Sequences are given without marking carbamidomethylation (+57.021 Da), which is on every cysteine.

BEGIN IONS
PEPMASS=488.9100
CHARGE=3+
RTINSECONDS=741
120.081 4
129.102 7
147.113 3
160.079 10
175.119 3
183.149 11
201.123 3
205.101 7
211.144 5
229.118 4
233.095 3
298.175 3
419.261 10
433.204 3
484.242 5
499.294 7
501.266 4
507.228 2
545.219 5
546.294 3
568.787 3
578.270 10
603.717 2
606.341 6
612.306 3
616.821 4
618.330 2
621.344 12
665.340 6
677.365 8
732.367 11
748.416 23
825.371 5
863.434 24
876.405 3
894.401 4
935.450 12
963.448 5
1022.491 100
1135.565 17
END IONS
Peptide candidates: {"MTPISADQMAGSKK": 0.99}
Modifications: none
Formula: C60H105N17O21S2
Calculated mass: 1463.7112 Da
Matched intensity: 58%
Bond coverage: 7 of 13
Order not fixed by the main ion series: M1-T2, A6-Q8, M9-A10, G11-K13
What each peak is: 147.113 is y1 +K | 419.261 is y4 +GSK | 621.344 is y6 +MA | 935.450 is y9 +ADQ | 1022.491 is y10 +S | 1135.565 is y11 +I | 616.821 is y12^2 +P | 233.095 is b2 +MT | 129.102 is y1-H2O | 732.367 is y7-NH3 | 205.101 is a2 | 183.149 is internal-PI-CO | 201.123 is internal-IS | 211.144 is internal-PI | 298.175 is internal-PIS | 484.242 is internal-PISAD

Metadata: Source organism: Polytomella sp. SAG 198.80. Recorded for this sample: strain: SAG 198.80; material: cells; medium: HBP medium with butyrate (1 gC/L); time: exponential growth phase. Proteolysis was carried out with trypsin. Recorded on Q Exactive HF.